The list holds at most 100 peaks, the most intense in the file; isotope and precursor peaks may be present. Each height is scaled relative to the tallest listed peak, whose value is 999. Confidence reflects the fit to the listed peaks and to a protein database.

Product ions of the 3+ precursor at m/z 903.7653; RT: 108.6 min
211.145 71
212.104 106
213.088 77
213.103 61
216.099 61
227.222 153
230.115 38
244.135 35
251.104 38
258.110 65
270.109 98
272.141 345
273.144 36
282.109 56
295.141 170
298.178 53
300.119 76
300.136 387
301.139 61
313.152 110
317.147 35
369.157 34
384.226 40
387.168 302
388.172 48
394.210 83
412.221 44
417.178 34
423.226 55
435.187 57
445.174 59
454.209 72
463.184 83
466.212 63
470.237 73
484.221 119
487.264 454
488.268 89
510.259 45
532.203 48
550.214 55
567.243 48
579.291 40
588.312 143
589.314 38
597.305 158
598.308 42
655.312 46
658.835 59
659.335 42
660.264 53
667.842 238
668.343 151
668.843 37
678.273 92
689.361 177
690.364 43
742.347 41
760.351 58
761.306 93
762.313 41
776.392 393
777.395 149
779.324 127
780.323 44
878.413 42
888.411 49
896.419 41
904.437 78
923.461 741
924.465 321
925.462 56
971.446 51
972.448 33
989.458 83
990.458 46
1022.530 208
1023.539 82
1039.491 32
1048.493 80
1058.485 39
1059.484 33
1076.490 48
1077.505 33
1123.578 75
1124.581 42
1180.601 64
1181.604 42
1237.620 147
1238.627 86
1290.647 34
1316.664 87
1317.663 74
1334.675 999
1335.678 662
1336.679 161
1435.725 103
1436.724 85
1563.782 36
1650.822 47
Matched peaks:
487.264 y5
244.135 y5++
588.312 y6 +T
689.361 y7 +T
776.392 y8 +S
923.461 y9 +F
1022.530 y10 +V
1123.578 y11 +T
1180.601 y12 +G
1237.620 y13 +G
1334.675 y14 +P
667.842 y14++
1435.725 y15 +T
1563.782 y16 +Q
1650.822 y17 +S
300.136 b2 +(+26)-SW
387.168 b3 +S
484.221 b4 +P
597.305 b5 +L
896.419 b8 +PDS
470.237 y5-NH3
1316.664 y14-H2O
658.835 y14-H2O++
1048.493 y21-NH3++
369.157 b3-H2O
466.212 b4-H2O
579.291 b5-H2O
878.413 b8-H2O
272.141 a2
211.145 int(PL)
212.104 int(PGG)
213.088 int(PD)
216.099 int(SQ)
230.115 int(QT)
251.104 int(SY)
282.109 int(PDS-H2O)
298.178 int(SPL)
300.119 int(PDS)
313.152 int(TPGG)
317.147 int(SQT)
412.221 int(PGGTV)
423.226 int(PLPD)
463.184 int(PDSY)
510.259 int(PLPDS)
550.214 int(PDSYS)
678.273 int(PDSYSQ)
273.144 a2 M+1
301.139 b2 M+1
388.172 b3 M+1
488.268 y5 M+1
589.314 y6 M+1
598.308 b5 M+1
659.335 y14-H2O++ M+1
668.343 y14++ M+1
668.843 y14++ M+2
690.364 y7 M+1
777.395 y8 M+1
924.465 y9 M+1
925.462 y9 M+2
1023.539 y10 M+1
1124.581 y11 M+1
1181.604 y12 M+1
1238.627 y13 M+1
1317.663 y14-H2O M+1
1335.678 y14 M+1
1336.679 y14 M+2
1436.724 y15 M+1
Best hit: (+26)-SWSPLPDSYSQTPGGTVFSTTPGGTR
Estimated probability: 0.85
Mass error: +0.8 ppm; Matched intensity: 82%; Backbone bonds with an ion: 18 of 25; Source protein: Eukaryotic translation initiation factor 4E-binding protein 3 (eif4ebp3, Q5U3D2); Position in protein: 21-46; Protein's organism: Danio rerio; Measured neutral mass: 2708.274 Da; Order not fixed by the main ion series: S1-W2, P6-S8, P22-R26

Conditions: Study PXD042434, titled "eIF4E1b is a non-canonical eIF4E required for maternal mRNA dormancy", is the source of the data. The biological material was derived from Danio rerio. Digestion was done with trypsin. The peptide ions were fragmented by HCD.